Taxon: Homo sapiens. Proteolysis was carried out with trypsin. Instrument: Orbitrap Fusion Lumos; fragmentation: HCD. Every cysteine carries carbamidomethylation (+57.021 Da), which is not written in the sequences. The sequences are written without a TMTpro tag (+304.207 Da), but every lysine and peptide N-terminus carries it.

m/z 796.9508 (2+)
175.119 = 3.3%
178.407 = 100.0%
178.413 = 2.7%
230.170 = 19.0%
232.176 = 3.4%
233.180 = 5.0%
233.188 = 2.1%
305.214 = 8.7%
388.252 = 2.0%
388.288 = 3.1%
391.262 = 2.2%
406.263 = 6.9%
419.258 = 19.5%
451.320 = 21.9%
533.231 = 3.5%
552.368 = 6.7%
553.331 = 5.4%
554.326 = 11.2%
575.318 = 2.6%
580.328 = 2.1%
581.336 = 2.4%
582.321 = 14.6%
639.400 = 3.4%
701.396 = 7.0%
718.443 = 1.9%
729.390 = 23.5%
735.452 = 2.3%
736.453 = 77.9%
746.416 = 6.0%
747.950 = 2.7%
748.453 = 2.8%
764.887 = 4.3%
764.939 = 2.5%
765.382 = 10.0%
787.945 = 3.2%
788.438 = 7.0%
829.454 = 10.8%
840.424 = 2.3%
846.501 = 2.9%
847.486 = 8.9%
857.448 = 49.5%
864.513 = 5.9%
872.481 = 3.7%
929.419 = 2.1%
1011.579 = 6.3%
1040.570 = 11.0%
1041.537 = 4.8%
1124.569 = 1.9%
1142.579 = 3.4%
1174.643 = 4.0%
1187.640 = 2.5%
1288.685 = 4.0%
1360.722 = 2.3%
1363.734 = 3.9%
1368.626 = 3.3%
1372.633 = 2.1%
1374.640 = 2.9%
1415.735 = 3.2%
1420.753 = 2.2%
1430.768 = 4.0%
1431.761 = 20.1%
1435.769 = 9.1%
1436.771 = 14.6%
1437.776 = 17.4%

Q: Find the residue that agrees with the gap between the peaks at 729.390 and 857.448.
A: The gap amounts to 128.058; the matching residue is glutamine (Q) at residue mass 128.059.

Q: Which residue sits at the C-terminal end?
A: Lysine, K.

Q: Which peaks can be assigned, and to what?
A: 451.320 = y1, 552.368 = y2, 639.400 = y3, 736.453 = y4, 864.513 = y5, 1011.579 = y6, 1174.643 = y7, 419.258 = b1, 582.321 = b2, 729.390 = b3, 857.448 = b4, 1041.537 = b6, 1142.579 = b7, 718.443 = y4-H2O, 846.501 = y5-H2O, 847.486 = y5-NH3, 840.424 = b4-NH3, 1124.569 = b7-H2O, 391.262 = a1, 554.326 = a2, 701.396 = a3, 829.454 = a4, 787.945 = p-H2O²⁺, 788.438 = p-NH3²⁺, 305.214 = whole tag

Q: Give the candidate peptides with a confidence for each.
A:
1) NYFQPSTK (confident)

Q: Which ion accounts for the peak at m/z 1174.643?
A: The signal at m/z 1174.643 is annotated y7: the last 7 residues (YFQPSTK), charge 1+.

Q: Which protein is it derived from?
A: Nibrin (NBN, O60934), residues 457 to 464.